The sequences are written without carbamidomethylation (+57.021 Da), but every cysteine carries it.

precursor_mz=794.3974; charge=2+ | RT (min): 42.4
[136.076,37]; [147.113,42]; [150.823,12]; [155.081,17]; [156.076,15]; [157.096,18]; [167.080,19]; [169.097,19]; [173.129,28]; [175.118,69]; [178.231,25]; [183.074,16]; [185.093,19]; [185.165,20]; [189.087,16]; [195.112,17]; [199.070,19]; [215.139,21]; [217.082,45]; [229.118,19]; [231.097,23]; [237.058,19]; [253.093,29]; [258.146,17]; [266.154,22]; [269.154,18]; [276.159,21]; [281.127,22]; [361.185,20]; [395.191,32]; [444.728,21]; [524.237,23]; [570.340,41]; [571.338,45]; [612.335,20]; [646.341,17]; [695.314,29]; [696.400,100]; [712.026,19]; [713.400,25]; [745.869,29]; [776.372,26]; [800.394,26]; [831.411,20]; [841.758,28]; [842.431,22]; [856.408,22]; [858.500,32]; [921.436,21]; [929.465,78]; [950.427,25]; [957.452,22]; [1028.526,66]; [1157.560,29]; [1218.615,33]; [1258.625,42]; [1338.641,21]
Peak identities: y(1) 147.113; y(5) 612.335; y(6) 713.400; y(7) 842.431; y(8) 929.465; y(9) 1028.526; y(10) 1157.560; y(11) 1258.625; b(2) 217.082; b(2)-H2O 199.070; a(2) 189.087
Interpretation: ESLTEVSETVTQHK
Probability correct: 99%
Also possible: none in contention
Modified residues: none
Formula: C66H110N18O27
Mass error: +0.9 ppm
Matched intensity: 25%
Bond coverage: 9 of 13
From protein: Reticulon-4 (Rtn4, Q99P72)
Species: Mus musculus
Stretches of unproven order: E1-S2, V10-H13

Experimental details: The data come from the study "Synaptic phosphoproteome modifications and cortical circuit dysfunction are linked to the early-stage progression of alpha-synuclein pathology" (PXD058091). Derived from Mus musculus. The sample: strain: C57; material: sensorimotor cortex homogenate; treatment: monomeric alpha-synuclein (control); time: 3 months post-injection; extract: phosphopeptide enrichment (PolyMAC). The peptides result from digestion with trypsin. The spectra come from Orbitrap Fusion Lumos, and fragmentation was by HCD.